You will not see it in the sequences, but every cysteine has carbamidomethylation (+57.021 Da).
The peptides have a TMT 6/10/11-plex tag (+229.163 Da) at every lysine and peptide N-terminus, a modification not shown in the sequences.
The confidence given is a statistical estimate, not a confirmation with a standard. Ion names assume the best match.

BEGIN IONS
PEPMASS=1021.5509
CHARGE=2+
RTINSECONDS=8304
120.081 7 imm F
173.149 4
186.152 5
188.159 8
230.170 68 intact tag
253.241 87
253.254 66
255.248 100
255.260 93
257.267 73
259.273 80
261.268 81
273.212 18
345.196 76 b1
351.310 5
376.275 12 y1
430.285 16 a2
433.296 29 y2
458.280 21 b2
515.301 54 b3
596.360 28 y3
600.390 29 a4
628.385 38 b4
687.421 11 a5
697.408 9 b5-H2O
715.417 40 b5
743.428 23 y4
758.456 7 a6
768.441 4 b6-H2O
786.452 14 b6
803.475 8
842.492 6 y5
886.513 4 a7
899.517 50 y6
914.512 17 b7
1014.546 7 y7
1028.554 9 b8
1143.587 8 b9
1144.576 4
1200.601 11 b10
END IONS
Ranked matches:
  DLGLSAQNN[+0.9840]GVFYGK (almost certain, 99%)
Modifications: deamidation on N9
Formula: C86[13C]8H146N20[15N]2O28
Calculated monoisotopic mass: 2041.0886 Da
Precursor error: -0.7 ppm
Backbone bonds with an ion: 14 of 14
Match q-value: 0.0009
Residues the ladder does not order: none

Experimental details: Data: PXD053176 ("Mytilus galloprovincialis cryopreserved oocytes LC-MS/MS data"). Source species: Mytilus galloprovincialis. Proteins were cut into peptides with trypsin. These spectra were measured on LTQ Orbitrap Elite.